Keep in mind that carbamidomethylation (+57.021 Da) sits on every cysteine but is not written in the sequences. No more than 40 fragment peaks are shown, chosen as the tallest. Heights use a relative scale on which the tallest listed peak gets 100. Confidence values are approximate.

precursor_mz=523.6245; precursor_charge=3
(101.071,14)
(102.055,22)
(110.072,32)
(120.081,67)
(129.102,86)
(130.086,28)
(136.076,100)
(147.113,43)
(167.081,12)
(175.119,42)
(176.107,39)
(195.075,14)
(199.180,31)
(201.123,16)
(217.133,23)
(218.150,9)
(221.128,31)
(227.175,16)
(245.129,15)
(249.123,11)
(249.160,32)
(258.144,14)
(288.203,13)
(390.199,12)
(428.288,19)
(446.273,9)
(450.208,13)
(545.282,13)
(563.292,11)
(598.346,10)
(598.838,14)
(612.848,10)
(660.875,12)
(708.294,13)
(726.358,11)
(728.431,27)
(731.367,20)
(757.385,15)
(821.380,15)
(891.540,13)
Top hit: FTPFANPTHKPLAK
Est. probability: 90%
PTMs: none
Molecular formula: C75H113N19O18
Error: +0.4 ppm
Source protein: SWI/SNF-related matrix-associated actin-dependent regulator of chromatin subfamily A-like protein 1 (SMARCAL1, Q9NZC9)
Measured neutral mass: 1567.852 Da
Residues the ladder does not order: F1-T2, P3-N6, P7-K10, P11-L12
Ion assignments: y1 +K 147.113, y2 +A 218.150, y4 +PL 428.288, y8 891.540, y8^2 446.273, y12^2 660.875, b2 +FT 249.123, y1-H2O 129.102, y1-NH3 130.086, y2-NH3 201.123, a2 221.128, int NPTH 450.208, H immonium 110.072, F immonium 120.081

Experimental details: Biological source: Homo sapiens. Conditions of this sample: strain: VCaP; material: prostate cancer cell line. Enzymatic digestion was performed using trypsin. For these measurements the instrument was Q Exactive Plus and fragmentation was done by HCD.